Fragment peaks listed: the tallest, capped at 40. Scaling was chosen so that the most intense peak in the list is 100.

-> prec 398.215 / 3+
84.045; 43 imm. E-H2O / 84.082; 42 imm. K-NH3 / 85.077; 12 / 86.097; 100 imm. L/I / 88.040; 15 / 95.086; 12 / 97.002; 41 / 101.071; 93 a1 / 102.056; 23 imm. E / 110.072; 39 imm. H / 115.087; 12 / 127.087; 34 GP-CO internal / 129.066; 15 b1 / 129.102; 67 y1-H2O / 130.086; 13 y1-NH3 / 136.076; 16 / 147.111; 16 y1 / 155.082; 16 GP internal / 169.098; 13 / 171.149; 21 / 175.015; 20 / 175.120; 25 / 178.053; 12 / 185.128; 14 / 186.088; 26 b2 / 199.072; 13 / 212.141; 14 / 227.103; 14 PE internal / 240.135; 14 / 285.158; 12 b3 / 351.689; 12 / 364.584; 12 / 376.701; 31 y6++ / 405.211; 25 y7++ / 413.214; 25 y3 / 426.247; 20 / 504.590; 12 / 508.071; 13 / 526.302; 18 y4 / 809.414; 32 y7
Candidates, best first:
* [Carbamidomethyl]-AGVVGPELHEK | favoured, 75%
Neutral mass: 1191.623 Da

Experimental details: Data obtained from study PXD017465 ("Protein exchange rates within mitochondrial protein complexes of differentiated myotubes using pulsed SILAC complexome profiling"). The material is from Mus musculus. Proteolysis: trypsin. Instrument: Q Exactive, HCD.